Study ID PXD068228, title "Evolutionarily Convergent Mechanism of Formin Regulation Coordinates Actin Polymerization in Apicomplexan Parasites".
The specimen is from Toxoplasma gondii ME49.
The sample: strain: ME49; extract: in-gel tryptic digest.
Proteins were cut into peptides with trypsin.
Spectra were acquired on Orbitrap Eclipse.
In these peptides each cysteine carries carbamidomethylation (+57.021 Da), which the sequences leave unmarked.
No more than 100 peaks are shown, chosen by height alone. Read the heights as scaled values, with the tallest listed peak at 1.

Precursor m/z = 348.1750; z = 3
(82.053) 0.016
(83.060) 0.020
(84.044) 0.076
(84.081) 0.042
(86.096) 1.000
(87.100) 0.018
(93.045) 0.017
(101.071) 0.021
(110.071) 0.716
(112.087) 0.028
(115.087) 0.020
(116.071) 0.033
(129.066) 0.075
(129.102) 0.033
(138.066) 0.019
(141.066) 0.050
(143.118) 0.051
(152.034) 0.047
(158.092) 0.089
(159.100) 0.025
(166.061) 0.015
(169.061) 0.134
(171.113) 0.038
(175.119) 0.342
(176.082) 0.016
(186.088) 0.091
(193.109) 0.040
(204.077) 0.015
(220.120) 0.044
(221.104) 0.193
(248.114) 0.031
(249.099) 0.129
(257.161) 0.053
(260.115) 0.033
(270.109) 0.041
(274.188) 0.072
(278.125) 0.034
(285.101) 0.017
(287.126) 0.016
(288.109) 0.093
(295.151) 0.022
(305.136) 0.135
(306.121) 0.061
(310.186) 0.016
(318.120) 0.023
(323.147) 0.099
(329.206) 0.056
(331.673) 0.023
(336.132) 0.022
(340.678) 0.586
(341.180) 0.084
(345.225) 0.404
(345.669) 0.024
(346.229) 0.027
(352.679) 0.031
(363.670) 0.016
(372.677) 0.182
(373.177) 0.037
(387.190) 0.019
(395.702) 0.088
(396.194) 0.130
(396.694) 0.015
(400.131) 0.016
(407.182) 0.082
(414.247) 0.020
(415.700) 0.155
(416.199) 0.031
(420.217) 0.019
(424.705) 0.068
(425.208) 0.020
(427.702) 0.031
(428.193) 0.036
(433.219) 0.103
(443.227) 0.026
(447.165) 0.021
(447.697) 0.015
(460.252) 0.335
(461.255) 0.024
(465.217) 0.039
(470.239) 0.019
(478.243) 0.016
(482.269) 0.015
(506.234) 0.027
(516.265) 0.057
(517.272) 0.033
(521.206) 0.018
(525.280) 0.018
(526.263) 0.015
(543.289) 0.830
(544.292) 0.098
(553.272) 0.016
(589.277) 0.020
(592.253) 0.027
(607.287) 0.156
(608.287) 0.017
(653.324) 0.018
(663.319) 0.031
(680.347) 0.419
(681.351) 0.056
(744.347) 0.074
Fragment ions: 175.12 y(1), 274.19 y(2), 345.23 y(3), 460.25 y(4), 607.29 y(5), 744.35 y(6), 372.68 y(6)^2, 465.22 y(8)^2, 171.11 b(2), 158.09 y(1)-NH3, 257.16 y(2)-NH3, 443.23 y(4)-NH3, 543.29 y(5)-CH4SO, 589.28 y(5)-H2O, 680.35 y(6)-CH4SO, 340.68 y(6)-CH4SO^2, 363.67 y(6)-H2O^2, 427.70 y(7)-H2O^2, 428.19 y(7)-NH3^2, 433.22 y(8)-CH4SO^2, 143.12 a(2), 186.09 int(GQ), 285.10 int(HM[+15.9949]), 323.15 int(GQH), 400.13 int(HM[+15.9949]D), 84.04 imm(Q-NH3), 86.10 imm(L/I), 101.07 imm(Q), 110.07 imm(H), 112.09 imm(R-NH3), 87.10 imm(L/I) 13C, 341.18 y(6)-CH4SO^2 13C, 346.23 y(3) 13C, 373.18 y(6)^2 13C, 461.26 y(4) 13C, 544.29 y(5)-CH4SO 13C, 608.29 y(5) 13C, 681.35 y(6)-CH4SO 13C
Peptide candidates:
1. LGQHM[+15.9949]DAVR 99%
Mods: oxidation on M5
Molecular formula: C42H71N15O14S
Monoisotopic mass: 1041.5026 Da
Matched intensity: 71%
Bonds covered: 8 of 8
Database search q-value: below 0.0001
Source protein: Small ubiquitin family modifier, putative (TGME49_266460, A0A125YUS8)
Species: Toxoplasma gondii